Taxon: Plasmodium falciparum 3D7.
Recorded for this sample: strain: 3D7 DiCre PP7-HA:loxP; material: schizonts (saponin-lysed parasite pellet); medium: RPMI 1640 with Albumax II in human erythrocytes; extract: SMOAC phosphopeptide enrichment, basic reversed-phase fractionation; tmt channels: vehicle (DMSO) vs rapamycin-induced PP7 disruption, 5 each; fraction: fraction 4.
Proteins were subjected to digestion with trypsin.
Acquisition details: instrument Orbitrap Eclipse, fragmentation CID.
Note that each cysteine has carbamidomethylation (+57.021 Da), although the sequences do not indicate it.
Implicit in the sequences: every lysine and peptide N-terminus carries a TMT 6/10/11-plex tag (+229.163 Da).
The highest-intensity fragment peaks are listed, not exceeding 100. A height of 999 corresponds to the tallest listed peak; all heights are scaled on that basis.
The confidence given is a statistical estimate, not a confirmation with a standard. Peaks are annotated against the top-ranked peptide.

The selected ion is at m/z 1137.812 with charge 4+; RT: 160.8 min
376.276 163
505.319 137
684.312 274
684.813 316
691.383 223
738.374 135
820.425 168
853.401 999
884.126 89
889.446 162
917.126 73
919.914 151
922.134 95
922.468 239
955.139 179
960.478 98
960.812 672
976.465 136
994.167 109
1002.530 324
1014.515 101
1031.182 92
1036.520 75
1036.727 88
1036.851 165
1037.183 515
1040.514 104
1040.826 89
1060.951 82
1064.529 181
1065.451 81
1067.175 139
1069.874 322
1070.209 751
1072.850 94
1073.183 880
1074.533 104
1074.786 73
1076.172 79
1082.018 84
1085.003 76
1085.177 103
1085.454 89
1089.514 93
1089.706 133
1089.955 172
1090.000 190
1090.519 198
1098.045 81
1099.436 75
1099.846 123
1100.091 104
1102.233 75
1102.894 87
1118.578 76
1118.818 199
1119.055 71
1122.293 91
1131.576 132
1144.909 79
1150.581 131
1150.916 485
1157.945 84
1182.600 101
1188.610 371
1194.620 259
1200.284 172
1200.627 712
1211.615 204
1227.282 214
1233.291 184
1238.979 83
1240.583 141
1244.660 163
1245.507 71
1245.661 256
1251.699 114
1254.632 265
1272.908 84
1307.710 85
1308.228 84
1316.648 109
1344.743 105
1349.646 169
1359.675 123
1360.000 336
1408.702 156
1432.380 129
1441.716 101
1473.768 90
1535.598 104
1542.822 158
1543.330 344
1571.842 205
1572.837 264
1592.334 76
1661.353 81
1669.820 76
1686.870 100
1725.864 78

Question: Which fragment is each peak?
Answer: {"376.276": "y1+ +K", "505.319": "y2+ +E", "691.383": "y4+ +GE", "820.425": "y5+ +E", "1441.716": "y10+", "1669.820": "y12+ +VE", "738.374": "b5+", "853.401": "b6+ +D", "684.312": "b10++", "922.134": "b20+++", "960.478": "b21+++ +D", "1036.520": "b23+++ +VE", "889.446": "y6-H3PO4+", "1002.530": "y7-H3PO4+", "1131.576": "y8-H3PO4+", "1244.660": "y9-H3PO4+", "1571.842": "y12-H3PO4+", "1686.870": "y13-H3PO4+", "684.813": "b10++ M+1", "922.468": "b20+++ M+1", "1036.851": "b23+++ M+1", "1037.183": "b23+++ M+2", "1572.837": "y12-H3PO4+ M+1"}

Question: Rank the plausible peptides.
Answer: GQGHEDERNDNNIEIVEIKDDVEVIEIS[Phospho]EGEEK
How sure: 99%
Not ruled out: none found

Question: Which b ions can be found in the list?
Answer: b5, b6, b10, b20, b21 and b23.

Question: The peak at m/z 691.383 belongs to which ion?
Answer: That peak, m/z 691.383, is y4+: the last 4 residues (GEEK), charge 1+.

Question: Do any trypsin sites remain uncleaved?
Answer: 2 (after R8 and K19).

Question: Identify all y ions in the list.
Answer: y1, y2, y4, y5, y10 and y12.